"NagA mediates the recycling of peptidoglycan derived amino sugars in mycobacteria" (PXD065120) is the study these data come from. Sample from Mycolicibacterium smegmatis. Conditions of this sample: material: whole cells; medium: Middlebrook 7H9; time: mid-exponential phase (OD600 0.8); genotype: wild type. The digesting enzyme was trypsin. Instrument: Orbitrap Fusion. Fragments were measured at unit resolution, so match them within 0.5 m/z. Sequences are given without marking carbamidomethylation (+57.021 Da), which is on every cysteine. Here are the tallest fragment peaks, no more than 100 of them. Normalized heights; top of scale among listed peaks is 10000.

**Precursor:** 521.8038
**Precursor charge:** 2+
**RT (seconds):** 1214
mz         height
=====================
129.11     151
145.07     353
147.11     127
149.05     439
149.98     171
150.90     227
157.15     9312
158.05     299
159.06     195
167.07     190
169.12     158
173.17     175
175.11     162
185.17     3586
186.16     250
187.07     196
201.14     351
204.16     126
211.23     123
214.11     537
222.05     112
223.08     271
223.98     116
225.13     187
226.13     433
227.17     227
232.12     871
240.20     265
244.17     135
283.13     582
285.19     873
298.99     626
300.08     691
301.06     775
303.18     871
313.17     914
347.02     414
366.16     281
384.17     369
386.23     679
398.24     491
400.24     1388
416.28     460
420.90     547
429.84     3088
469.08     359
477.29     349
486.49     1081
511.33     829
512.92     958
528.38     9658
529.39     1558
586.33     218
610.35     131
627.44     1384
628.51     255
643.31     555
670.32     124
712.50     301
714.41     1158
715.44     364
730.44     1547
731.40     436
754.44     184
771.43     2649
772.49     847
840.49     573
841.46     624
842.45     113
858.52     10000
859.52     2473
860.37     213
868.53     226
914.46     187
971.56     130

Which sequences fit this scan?
#1 ALSGSVPQRK: 0.99

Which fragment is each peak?
m/z 147.11: y(1)
m/z 157.15: a(2)
m/z 185.17: b(2)
m/z 285.19: y(2)-H2O
m/z 303.18: y(2)
m/z 386.23: y(7) 2+
m/z 398.24: b(5)-H2O
m/z 416.28: b(5)
m/z 429.84: y(8) 2+
m/z 486.49: y(9) 2+
m/z 511.33: y(4)-NH3
m/z 512.92: precursor-H2O 2+
m/z 528.38: y(4)
m/z 529.39: y(4) iso1
m/z 627.44: y(5)
m/z 628.51: y(5) iso1
m/z 712.50: a(8)
m/z 714.41: y(6)
m/z 715.44: y(6) iso1
m/z 771.43: y(7)
m/z 772.49: y(7) iso1
m/z 840.49: y(8)-H2O
m/z 841.46: y(8)-NH3
m/z 842.45: y(8)-NH3 iso1
m/z 858.52: y(8)
m/z 859.52: y(8) iso1
m/z 868.53: a(9)

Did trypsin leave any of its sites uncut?
It contains 1, located after R9.

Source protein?
6-phosphogluconate dehydrogenase, decarboxylating (gnd, A0QYE7), residues 299 to 308.